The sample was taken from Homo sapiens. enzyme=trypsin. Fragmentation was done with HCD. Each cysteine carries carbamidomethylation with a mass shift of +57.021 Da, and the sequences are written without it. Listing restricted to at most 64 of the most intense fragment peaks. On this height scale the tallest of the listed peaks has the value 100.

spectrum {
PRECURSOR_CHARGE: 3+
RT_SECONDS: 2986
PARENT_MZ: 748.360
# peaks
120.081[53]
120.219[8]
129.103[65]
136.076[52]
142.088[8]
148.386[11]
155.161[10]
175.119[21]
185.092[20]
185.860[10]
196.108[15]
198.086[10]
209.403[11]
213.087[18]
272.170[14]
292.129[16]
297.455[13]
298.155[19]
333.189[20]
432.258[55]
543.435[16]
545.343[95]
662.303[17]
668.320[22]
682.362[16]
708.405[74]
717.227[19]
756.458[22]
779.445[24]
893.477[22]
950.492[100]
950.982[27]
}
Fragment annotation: 950.49 [y(9)], 545.34 [y(5)], 708.41 [y(6)], 432.26 [y(4)], 120.08 [F immonium], 136.08 [Y immonium], 779.45 [y(7)], 893.48 [y(8)], 175.12 [y(1)], 333.19 [y(3)], 185.09 [a(2)], 213.09 [b(2)], 292.13 [b(3)-H2O]
Call: DPPPYNLTM[+15.9949]FTGNAYIVASR, probability 90%
Mods: oxidation on M9
Monoisotopic mass: 2242.0729 Da
Intensity explained: 63%
Protein match: Beta-1,3-galactosyl-O-glycosyl-glycoprotein beta-1,6-N-acetylglucosaminyltransferase 3 (GCNT3, O95395)
Neutral mass: 2242.058 Da
Residues the ladder does not order: D1-P2, P3-T11, A18-S19